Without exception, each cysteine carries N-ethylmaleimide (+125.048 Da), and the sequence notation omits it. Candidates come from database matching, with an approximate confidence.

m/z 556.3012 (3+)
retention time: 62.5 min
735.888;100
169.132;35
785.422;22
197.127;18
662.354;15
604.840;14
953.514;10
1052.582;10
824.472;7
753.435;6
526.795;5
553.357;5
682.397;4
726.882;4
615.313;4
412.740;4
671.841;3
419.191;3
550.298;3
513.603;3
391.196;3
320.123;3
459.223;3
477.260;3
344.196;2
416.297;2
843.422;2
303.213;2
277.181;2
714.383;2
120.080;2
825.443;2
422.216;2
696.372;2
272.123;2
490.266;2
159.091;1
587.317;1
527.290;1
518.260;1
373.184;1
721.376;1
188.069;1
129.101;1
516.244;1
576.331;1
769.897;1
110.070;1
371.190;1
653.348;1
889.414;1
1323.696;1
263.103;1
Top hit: PVFDGVVEAAEHIRK - 99%
Error: -1.2 ppm
Bonds covered: 13 of 14
Observed mass: 1665.882 Da
Order not fixed by the main ion series: R14-K15
Annotation:
immonium H	110.070
immonium F	120.080
y1-H2O	129.101
a2	169.132
b2	197.127
FD internal	263.103
DGV internal	272.123
y4²⁺	277.181
y2	303.213
FDG internal	320.123
b3	344.196
DGVV internal	371.190
y7²⁺	412.740
y3	416.297
VFDG internal	419.191
b4	459.223
y8²⁺	477.260
b5	516.244
y9²⁺	526.795
parent-H2O³⁺	550.298
y4	553.357
y10²⁺	576.331
a6	587.317
y11²⁺	604.840
b6	615.313
y12-H2O²⁺	653.348
y12²⁺	662.354
y5	682.397
b7-H2O	696.372
b7	714.383
y13-H2O²⁺	726.882
y13²⁺	735.888
y6	753.435
y14²⁺	785.422
y7	824.472
b8	843.422
y8	953.514
y9	1052.582
y12	1323.696

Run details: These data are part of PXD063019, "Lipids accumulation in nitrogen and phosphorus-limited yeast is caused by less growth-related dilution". The study's record names Yarrowia lipolytica and Rhodotorula toruloides. The digest was prepared with trypsin. Fragmentation mode: HCD.